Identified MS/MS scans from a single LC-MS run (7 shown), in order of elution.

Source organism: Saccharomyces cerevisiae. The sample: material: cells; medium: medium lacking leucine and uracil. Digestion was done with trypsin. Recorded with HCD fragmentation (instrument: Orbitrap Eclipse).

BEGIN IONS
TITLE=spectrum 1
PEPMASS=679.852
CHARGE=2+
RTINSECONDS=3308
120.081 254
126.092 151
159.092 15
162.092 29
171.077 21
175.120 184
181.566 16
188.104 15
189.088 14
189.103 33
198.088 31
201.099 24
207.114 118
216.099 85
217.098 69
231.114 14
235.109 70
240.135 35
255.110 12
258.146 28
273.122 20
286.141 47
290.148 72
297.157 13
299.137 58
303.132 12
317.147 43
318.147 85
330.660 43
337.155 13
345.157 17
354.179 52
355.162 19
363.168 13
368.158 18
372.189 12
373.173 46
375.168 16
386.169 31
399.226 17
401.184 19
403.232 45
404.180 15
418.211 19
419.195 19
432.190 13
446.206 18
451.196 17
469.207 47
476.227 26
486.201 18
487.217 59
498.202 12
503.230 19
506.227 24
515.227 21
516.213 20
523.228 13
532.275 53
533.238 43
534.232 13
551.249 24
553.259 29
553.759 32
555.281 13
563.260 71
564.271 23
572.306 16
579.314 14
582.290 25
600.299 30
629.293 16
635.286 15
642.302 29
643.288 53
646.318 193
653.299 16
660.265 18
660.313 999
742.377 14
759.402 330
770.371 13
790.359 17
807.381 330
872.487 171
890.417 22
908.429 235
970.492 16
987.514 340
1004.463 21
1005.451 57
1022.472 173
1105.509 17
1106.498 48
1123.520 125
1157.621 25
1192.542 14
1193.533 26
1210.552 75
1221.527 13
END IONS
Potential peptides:
- GGSK(+42.01)DILNEIDR | 99%
Mods: acetylation on K4
Molecular formula: C56H95N17O22
Monoisotopic mass: 1357.6838 Da
Assigned peaks: [(126.092, "imm K(ac)-NH3"), (175.120, "y1"), (273.122, "y2-NH3"), (290.148, "y2"), (354.179, "b4-H2O"), (355.162, "b4-NH3"), (372.189, "b4"), (373.173, "int(SK(+42.01)D)"), (399.226, "int(K(+42.01)DI)"), (403.232, "y3"), (469.207, "b5-H2O"), (487.217, "b5"), (532.275, "y4"), (572.306, "a6"), (579.314, "y9++"), (582.290, "b6-H2O"), (600.299, "b6"), (629.293, "y5-NH3"), (646.318, "y5"), (742.377, "y6-NH3"), (759.402, "y6"), (872.487, "y7"), (970.492, "y8-NH3"), (987.514, "y8"), (1157.621, "y9")]
Probably mixed in: FSTNTFPSWDR/2 at m/z 679.32, with b2 235.109, y3 476.227, b5 551.249, y4 563.260, y5 660.313, y6 807.381, y7 908.429, y8 1022.472, y9 1123.520, y10 1210.552

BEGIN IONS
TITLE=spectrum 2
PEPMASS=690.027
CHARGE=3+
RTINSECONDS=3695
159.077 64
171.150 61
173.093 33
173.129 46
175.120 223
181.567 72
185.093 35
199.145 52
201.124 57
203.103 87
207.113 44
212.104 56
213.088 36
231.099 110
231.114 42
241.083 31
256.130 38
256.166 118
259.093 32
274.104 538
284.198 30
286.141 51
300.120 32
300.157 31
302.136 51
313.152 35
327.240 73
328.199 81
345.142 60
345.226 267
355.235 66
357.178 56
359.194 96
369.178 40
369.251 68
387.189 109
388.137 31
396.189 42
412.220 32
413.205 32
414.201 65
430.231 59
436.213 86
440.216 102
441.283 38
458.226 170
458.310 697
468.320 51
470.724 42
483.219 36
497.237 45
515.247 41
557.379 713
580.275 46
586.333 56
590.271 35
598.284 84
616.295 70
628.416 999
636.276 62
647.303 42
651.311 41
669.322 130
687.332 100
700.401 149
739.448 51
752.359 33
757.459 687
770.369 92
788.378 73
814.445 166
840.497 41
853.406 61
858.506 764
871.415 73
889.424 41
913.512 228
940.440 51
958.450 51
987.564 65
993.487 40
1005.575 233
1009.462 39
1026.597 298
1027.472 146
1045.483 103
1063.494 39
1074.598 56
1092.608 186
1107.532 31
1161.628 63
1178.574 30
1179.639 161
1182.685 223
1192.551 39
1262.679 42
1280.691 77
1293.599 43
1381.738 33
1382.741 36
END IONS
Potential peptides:
- TGDLAGTATTSSFTEAVIK(+42.01)R | 99%
Mods: acetylation on K19
Molecular formula: C88H146N24O33
Monoisotopic mass: 2067.0484 Da
Assigned peaks: [(159.077, "b2"), (173.093, "int(TA)"), (175.120, "y1"), (185.093, "int(TT-H2O)"), (203.103, "int(TT)"), (213.088, "int(TE-H2O)"), (231.099, "int(TE)"), (274.104, "b3"), (284.198, "int(IK(+42.01))"), (286.141, "int(GDL)"), (300.157, "int(DLA)"), (302.136, "int(TEA)"), (328.199, "y2-NH3"), (345.226, "y2"), (357.178, "int(GDLA)"), (359.194, "a4"), (369.178, "b4-H2O"), (387.189, "b4"), (430.231, "a5"), (440.216, "b5-H2O"), (441.283, "y3-NH3"), (458.226, "b5"), (458.310, "y3"), (497.237, "b6-H2O"), (515.247, "b6"), (557.379, "y4"), (598.284, "b7-H2O"), (616.295, "b7"), (628.416, "y5"), (669.322, "b8-H2O"), (687.332, "b8"), (739.448, "y6-H2O"), (757.459, "y6"), (770.369, "b9-H2O"), (788.378, "b9"), (840.497, "y7-H2O"), (858.506, "y7"), (871.415, "b10-H2O"), (889.424, "b10"), (958.450, "b11-H2O"), (987.564, "y8-H2O"), (1005.575, "y8"), (1045.483, "b12-H2O"), (1063.494, "b12"), (1074.598, "y9-H2O"), (1092.608, "y9"), (1161.628, "y10-H2O"), (1179.639, "y10"), (1192.551, "b13-H2O"), (1262.679, "y11-H2O"), (1280.691, "y11"), (1293.599, "b14-H2O"), (1381.738, "y12"), (1382.741, "y12 13C")]
Probably mixed in: VVGVIVNPVSIER/2 at m/z 690.92, with b2 199.145, b3 256.166, b4 355.235, b5 468.320, y6 700.401, y7 814.445, y8 913.512, y9 1026.597, y11 1182.685

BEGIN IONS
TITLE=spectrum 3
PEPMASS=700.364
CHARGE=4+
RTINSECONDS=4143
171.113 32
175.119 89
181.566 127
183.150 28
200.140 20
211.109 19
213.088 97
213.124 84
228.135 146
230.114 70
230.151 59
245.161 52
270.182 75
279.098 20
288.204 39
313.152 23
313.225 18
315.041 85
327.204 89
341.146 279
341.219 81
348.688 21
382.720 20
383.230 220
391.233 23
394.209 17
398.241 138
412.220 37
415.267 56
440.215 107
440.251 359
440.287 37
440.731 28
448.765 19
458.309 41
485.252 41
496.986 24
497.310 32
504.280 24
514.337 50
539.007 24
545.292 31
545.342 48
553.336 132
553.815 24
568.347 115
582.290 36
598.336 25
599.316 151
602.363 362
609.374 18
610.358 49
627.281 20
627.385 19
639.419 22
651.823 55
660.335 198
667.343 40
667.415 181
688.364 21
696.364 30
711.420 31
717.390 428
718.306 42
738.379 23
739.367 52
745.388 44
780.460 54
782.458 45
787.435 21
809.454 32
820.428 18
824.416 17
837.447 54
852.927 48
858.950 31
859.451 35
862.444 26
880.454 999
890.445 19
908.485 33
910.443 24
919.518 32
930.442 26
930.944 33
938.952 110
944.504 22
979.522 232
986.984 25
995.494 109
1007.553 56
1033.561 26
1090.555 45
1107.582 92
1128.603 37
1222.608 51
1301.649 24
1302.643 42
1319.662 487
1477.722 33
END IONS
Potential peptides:
- VQLSGNPILGDGK(+42.01)SDNQNHALIFYR | 99%
Mods: acetylation on K13
Molecular formula: C123H192N36O39
Monoisotopic mass: 2797.4147 Da
Assigned peaks: [(175.119, "y1"), (200.140, "a2"), (211.109, "b2-NH3"), (228.135, "b2"), (313.225, "a3"), (341.219, "b3"), (485.252, "y3"), (582.290, "b6-NH3"), (598.336, "y4"), (599.316, "b6"), (696.364, "b7"), (711.420, "y5"), (739.367, "y12++"), (782.458, "y6"), (809.454, "b8"), (824.416, "y13++"), (852.927, "y14++"), (910.443, "y15++"), (919.518, "y7"), (930.442, "y16-NH3++"), (930.944, "y16-NH3++ 13C"), (938.952, "y16++"), (986.984, "y17-NH3++"), (995.494, "y17++"), (1033.561, "y8"), (1222.608, "b23-NH3++"), (1477.722, "y12")]

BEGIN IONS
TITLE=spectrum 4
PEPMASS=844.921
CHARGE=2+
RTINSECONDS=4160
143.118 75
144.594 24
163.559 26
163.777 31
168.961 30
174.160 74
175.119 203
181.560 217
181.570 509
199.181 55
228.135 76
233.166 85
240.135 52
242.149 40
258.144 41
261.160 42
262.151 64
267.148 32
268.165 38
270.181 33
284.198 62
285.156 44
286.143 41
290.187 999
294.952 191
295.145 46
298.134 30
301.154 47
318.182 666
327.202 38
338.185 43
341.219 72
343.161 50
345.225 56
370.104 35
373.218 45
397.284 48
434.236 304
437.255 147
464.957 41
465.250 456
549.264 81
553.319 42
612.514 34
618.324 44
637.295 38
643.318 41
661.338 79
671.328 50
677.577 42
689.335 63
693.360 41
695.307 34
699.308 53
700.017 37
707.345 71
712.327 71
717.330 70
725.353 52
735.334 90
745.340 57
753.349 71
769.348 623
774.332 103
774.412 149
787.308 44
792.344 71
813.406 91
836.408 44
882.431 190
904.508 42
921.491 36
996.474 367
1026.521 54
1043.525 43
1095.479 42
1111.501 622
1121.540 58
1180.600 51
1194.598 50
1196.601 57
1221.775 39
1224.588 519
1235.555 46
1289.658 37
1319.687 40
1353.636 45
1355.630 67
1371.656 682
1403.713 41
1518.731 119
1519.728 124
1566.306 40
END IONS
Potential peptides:
- K(+42.01)FFIDNLGYDTASR | 99%
Mods: acetylation on K1
Molecular formula: C77H113N19O24
Monoisotopic mass: 1687.8206 Da
Assigned peaks: [(143.118, "a1"), (175.119, "y1"), (228.135, "int(NL)"), (233.166, "int(FI-CO)"), (261.160, "int(FI)"), (262.151, "y2"), (267.148, "int(FF-CO)"), (285.156, "int(NLG)"), (290.187, "a2"), (295.145, "int(FF)"), (301.154, "b2-NH3"), (318.182, "b2"), (343.161, "int(IDN)"), (434.236, "y4"), (437.255, "a3"), (465.250, "b3"), (549.264, "y5"), (693.360, "b5"), (695.307, "y6-NH3"), (712.327, "y6"), (769.348, "y7"), (836.408, "precursor-NH3++"), (882.431, "y8"), (996.474, "y9"), (1111.501, "y10"), (1224.588, "y11"), (1353.636, "y12-H2O"), (1371.656, "y12"), (1518.731, "y13"), (1519.728, "y13 13C")]

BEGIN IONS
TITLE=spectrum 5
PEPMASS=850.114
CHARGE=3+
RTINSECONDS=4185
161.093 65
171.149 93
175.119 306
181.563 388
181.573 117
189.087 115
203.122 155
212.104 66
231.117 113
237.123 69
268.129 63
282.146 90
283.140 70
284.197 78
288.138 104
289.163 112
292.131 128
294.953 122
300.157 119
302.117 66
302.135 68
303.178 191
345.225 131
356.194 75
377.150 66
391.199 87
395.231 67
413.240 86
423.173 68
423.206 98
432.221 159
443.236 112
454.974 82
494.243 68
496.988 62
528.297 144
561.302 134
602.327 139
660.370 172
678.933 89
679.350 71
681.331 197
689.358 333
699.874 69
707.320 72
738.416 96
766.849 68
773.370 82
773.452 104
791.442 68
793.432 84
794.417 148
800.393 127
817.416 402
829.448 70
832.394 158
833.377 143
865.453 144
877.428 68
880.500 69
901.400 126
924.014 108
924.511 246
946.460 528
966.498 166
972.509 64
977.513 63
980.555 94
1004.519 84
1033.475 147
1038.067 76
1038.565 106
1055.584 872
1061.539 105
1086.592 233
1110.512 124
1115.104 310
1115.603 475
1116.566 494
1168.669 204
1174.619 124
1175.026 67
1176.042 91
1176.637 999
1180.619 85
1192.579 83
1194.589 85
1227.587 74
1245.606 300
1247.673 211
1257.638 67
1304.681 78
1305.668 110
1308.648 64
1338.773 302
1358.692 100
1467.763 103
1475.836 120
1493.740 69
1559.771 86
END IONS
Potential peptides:
- STMGPDLSGQVHGIIPNALVSK(+42.01)ER | 99%
Mods: acetylation on K22
Molecular formula: C109H182N32O36S
Monoisotopic mass: 2547.3115 Da
Assigned peaks: [(161.093, "a2"), (175.119, "y1"), (189.087, "b2"), (283.140, "int(PNA)"), (284.197, "int(GII)"), (292.131, "a3"), (302.117, "b3-H2O"), (377.150, "b4"), (528.297, "y9++"), (561.302, "y4"), (660.370, "y5"), (738.416, "y13++"), (773.452, "y6"), (880.500, "y16++"), (924.014, "y17++"), (980.555, "y18++"), (1038.067, "y19++"), (1038.565, "y9-NH3"), (1055.584, "y9"), (1086.592, "y20++"), (1115.104, "y21++"), (1115.603, "y21++ 13C"), (1168.669, "y10"), (1180.619, "y22++"), (1338.773, "y12"), (1475.836, "y13"), (1493.740, "b15")]

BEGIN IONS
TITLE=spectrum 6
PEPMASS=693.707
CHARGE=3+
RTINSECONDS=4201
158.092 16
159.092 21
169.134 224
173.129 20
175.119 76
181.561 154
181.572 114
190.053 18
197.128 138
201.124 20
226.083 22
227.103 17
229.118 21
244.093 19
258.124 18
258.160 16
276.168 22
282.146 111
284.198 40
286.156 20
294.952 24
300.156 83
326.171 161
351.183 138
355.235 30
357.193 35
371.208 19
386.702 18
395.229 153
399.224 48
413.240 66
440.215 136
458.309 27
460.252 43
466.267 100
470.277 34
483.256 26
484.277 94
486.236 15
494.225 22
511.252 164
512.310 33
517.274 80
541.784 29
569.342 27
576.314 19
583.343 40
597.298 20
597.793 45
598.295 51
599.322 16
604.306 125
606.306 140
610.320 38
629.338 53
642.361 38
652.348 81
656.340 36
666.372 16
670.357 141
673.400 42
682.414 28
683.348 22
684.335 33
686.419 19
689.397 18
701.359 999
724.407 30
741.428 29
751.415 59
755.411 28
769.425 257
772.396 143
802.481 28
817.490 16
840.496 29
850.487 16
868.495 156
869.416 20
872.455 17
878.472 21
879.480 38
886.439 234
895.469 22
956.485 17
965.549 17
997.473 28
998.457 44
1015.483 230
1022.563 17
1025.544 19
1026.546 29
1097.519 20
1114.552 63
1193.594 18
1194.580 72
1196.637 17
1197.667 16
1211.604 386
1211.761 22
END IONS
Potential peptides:
- EK(+42.01)LAWVVPVENAPSGPSTR | 98%
Mods: acetylation on K2
Molecular formula: C93H147N25O29
Monoisotopic mass: 2078.0797 Da
Assigned peaks: [(158.092, "y1-NH3"), (159.092, "imm W"), (169.134, "int(VP-CO)"), (175.119, "y1"), (197.128, "int(VP)"), (201.124, "int(VE-CO)"), (226.083, "int(EN-H2O)"), (229.118, "int(VE)"), (244.093, "int(EN)"), (258.124, "int(AW)"), (258.160, "y2-H2O"), (276.168, "y2"), (282.146, "b2-H2O"), (284.198, "int(K(+42.01)L)"), (286.156, "int(WV)"), (300.156, "b2"), (326.171, "int(PVE)"), (351.183, "y7++"), (355.235, "int(K(+42.01)LA)"), (357.193, "int(AWV)"), (371.208, "int(LAW)"), (386.702, "y8++"), (395.229, "b3-H2O"), (413.240, "b3"), (440.215, "int(PVEN)"), (460.252, "y4"), (466.267, "b4-H2O"), (470.277, "int(LAWV)"), (484.277, "b4"), (511.252, "int(PVENA)"), (517.274, "y5"), (597.298, "y12-H2O++"), (597.793, "y12-NH3++"), (598.295, "y12-NH3++ 13C"), (604.306, "y6"), (606.306, "y12++"), (642.361, "a5"), (652.348, "b5-H2O"), (670.357, "b5"), (683.348, "y7-H2O"), (684.335, "y7-NH3"), (701.359, "y7"), (741.428, "a6"), (751.415, "b6-H2O"), (769.425, "b6"), (772.396, "y8"), (840.496, "a7"), (850.487, "b7-H2O"), (868.495, "b7"), (869.416, "y9-NH3"), (886.439, "y9"), (965.549, "b8"), (997.473, "y10-H2O"), (998.457, "y10-NH3"), (1015.483, "y10"), (1097.519, "y11-NH3"), (1114.552, "y11"), (1193.594, "y12-H2O"), (1194.580, "y12-NH3"), (1211.604, "y12")]

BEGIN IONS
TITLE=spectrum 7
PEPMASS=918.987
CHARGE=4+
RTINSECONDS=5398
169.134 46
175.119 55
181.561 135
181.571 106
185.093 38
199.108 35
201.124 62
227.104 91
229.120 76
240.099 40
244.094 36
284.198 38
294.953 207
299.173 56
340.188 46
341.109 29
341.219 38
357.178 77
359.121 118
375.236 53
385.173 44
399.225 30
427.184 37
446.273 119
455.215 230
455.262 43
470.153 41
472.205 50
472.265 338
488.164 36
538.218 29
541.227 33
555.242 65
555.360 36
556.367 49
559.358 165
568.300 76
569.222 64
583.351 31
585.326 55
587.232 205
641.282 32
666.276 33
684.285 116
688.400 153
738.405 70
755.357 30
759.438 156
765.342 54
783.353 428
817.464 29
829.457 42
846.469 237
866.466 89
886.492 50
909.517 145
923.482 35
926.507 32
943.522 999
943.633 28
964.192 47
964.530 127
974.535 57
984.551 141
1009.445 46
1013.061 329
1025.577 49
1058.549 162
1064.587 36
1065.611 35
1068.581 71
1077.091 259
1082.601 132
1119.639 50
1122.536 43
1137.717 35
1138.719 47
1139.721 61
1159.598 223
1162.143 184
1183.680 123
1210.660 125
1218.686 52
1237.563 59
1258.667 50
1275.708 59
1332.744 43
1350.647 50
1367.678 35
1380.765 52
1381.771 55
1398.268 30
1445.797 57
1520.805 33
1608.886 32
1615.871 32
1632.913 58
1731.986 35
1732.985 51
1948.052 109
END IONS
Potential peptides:
- VEQDDPVPELDIK(+42.01)QGPVRPFIVTDPSAELASLR | 99%
Mods: acetylation on K13
Molecular formula: C163H262N42O54
Monoisotopic mass: 3671.9047 Da
Assigned peaks: [(175.119, "y1"), (185.093, "int(PS)"), (199.108, "int(PE-CO)"), (201.124, "a2"), (227.104, "int(PE)"), (229.120, "b2"), (244.094, "int(QD)"), (284.198, "int(IK(+42.01))"), (299.173, "int(K(+42.01)Q)"), (340.188, "int(PEL)"), (357.178, "b3"), (359.121, "int(QDD)"), (375.236, "y3"), (385.173, "int(PSAE)"), (399.225, "int(DIK(+42.01))"), (427.184, "int(DDPV)"), (446.273, "y4"), (455.215, "int(PELD)"), (472.205, "b4"), (472.265, "y9++"), (488.164, "int(EQDD)"), (559.358, "y5"), (568.300, "int(PELDI)"), (569.222, "b5-H2O"), (587.232, "b5"), (666.276, "b6-H2O"), (684.285, "b6"), (688.400, "y6"), (738.405, "int(PELDIK(+42.01))"), (755.357, "a7"), (759.438, "y7"), (765.342, "b7-H2O"), (783.353, "b7"), (846.469, "y8"), (886.492, "y16++"), (943.522, "y9"), (964.192, "y26+++"), (964.530, "y26+++ 13C"), (984.551, "y18++"), (1009.445, "b9"), (1013.061, "y19++"), (1058.549, "y10"), (1068.581, "y20-NH3++"), (1077.091, "y20++"), (1122.536, "b10"), (1159.598, "y11"), (1162.143, "y21++"), (1218.686, "y22++"), (1237.563, "b11"), (1258.667, "y12"), (1332.744, "y24++"), (1350.647, "b12"), (1445.797, "y26++"), (1615.871, "y15")]